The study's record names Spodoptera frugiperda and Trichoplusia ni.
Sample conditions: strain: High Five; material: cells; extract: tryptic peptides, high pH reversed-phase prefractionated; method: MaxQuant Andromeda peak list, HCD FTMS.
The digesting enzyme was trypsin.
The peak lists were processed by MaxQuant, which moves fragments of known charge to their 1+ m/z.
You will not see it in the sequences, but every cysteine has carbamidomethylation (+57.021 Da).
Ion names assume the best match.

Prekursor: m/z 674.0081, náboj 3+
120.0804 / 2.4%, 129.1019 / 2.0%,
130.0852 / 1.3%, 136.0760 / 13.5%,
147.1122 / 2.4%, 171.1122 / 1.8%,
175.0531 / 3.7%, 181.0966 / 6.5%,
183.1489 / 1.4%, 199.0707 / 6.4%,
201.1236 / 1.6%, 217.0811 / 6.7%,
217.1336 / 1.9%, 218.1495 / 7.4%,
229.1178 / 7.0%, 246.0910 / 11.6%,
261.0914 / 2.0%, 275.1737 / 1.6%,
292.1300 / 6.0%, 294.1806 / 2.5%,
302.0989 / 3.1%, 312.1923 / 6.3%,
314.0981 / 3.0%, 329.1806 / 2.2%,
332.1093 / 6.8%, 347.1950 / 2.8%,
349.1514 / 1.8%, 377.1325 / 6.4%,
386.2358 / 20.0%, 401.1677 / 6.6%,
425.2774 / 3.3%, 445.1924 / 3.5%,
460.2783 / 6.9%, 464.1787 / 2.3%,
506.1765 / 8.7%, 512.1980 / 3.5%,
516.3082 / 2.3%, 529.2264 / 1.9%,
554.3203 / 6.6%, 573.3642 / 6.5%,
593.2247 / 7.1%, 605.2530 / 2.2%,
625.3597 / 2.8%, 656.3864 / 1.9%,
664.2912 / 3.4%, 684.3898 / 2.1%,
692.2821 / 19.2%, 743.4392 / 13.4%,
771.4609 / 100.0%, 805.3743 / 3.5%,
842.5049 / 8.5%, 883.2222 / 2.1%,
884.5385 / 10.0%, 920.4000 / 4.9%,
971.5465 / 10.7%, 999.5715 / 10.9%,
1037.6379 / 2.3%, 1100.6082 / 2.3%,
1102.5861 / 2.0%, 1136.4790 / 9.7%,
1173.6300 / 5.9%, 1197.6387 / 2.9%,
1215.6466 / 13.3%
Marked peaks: 147.1122 (y1), 218.1495 (y2), 347.1950 (y3), 460.2783 (y4), 573.3642 (y5), 771.4609 (y7), 386.2358 (y7²⁺), 884.5385 (y8), 999.5715 (y9), 1100.6082 (y10), 1215.6466 (y11), 292.1300 (b2), 349.1514 (b3), 464.1787 (b4), 593.2247 (b5), 692.2821 (b6), 805.3743 (b7), 920.4000 (b8), 1136.4790 (b10), 129.1019 (y1-H2O), 130.0852 (y1-NH3), 201.1236 (y2-NH3), 329.1806 (y3-H2O), 1197.6387 (y11-H2O), 664.2912 (a6), 199.0707 (internal-DT-H2O), 217.0811 (internal-DT), 229.1178 (internal-EV), 294.1806 (internal-LPT-H2O), 302.0989 (internal-GDE), 312.1923 (internal-LPT), 314.0981 (internal-DTD-H2O), 332.1093 (internal-DTD), 401.1677 (internal-GDEV), 425.2774 (internal-LPTL), 445.1924 (internal-IDTD), 554.3203 (internal-PTLLE), 625.3597 (internal-PTLLEA), 136.0760 (imm. Y)
Candidates, best first:
1. YQGDEVIDTDLPTLLEAK (confidence 0.99)
Modified residues: none
Chemical formula: C89H142N20O33
Monoisotopic mass: 2019.0048 Da
Precursor error: -1.2 ppm
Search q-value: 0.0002
Neutral mass: 2019.002 Da